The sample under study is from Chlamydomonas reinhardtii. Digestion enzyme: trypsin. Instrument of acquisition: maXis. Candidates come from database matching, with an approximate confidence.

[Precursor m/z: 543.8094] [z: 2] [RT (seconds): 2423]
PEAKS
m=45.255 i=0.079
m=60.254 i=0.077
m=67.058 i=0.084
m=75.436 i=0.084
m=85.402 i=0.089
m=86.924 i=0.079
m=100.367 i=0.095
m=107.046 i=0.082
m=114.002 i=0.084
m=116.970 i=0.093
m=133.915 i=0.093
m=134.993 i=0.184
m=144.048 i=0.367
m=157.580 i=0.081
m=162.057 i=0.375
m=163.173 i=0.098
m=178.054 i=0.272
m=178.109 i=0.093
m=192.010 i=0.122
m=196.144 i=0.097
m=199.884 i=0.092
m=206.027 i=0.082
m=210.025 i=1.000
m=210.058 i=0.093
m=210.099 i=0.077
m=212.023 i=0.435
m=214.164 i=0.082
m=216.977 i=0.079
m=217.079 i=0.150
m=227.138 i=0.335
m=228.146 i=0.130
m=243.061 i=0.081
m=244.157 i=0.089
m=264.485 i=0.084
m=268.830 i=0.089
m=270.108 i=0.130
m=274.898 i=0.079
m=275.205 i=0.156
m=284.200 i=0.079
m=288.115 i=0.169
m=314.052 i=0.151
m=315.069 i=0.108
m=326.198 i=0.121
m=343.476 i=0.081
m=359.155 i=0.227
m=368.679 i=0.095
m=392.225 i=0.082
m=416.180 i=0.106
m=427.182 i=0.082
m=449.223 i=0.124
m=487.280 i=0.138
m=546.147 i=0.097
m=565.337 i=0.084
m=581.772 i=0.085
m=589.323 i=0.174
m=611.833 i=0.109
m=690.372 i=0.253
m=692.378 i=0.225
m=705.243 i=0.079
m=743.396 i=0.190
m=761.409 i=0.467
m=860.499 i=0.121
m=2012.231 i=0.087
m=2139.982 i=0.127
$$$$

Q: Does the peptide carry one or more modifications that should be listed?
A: Yes; acetylation on the N-terminus.

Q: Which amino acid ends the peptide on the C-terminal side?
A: Lysine, K.

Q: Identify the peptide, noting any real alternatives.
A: (+42.01)-ALVATDAQKK, secure, 99%

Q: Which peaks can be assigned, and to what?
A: y2 (275.21) | y5 (589.32) | y6 (690.37) | y7 (761.41) | y9(2+) (487.28) | b2 (227.14) | y7-18 (743.40)